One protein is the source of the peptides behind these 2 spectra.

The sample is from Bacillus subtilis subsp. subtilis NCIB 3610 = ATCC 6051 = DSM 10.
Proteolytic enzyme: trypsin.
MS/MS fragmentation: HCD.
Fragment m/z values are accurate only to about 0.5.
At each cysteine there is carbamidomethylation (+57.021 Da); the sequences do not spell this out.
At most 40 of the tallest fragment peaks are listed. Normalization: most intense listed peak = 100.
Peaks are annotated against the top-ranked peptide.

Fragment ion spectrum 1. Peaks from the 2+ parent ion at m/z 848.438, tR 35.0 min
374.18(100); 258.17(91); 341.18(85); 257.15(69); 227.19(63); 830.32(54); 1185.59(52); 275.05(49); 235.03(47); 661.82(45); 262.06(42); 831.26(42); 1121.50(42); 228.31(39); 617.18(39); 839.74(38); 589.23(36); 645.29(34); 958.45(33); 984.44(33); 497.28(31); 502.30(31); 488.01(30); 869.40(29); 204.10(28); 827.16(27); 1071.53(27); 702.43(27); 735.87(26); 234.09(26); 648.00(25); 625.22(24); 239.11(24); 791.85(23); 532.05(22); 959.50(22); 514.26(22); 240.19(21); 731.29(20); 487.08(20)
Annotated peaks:
275.05 y(2)
374.18 y(3)
625.22 y(5)
869.40 y(7)
984.44 y(8)
1121.50 y(9)
791.85 y(13)++
227.19 b(2)
341.18 b(3)
958.45 b(8)
1071.53 b(9)
1185.59 b(10)
661.82 b(11)++
257.15 y(2)-H2O
702.43 b(12)-H2O++
839.74 precursor-H2O++
959.50 b(8) isotope
Sequence: LLNFSHDMINHVQK, probability 99%

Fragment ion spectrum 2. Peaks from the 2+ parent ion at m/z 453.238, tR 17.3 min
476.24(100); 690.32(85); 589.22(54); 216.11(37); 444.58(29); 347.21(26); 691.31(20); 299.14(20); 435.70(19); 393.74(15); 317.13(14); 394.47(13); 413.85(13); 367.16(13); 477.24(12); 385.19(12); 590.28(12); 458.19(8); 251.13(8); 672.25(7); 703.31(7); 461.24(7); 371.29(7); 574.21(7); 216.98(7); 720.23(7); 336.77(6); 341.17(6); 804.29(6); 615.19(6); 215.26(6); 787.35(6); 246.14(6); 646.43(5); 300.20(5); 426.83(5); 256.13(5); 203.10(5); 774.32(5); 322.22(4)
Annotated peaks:
246.14 y(2)
347.21 y(3)
476.24 y(4)
589.22 y(5)
690.32 y(6)
216.11 b(2)
317.13 b(3)
458.19 y(4)-H2O
787.35 y(7)-NH3
393.74 y(7)-H2O++
299.14 b(3)-H2O
703.31 a(7)
477.24 y(4) isotope
590.28 y(5) isotope
691.31 y(6) isotope
Sequence: TNTIETAR, probability 99%

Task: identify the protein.
Uncharacterized protein YaaN (yaaN, P37535).

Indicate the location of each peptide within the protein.
LLNFSHDMINHVQK (77-90), TNTIETAR (318-325).

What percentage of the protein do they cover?
Coverage 6% (22/386 residues).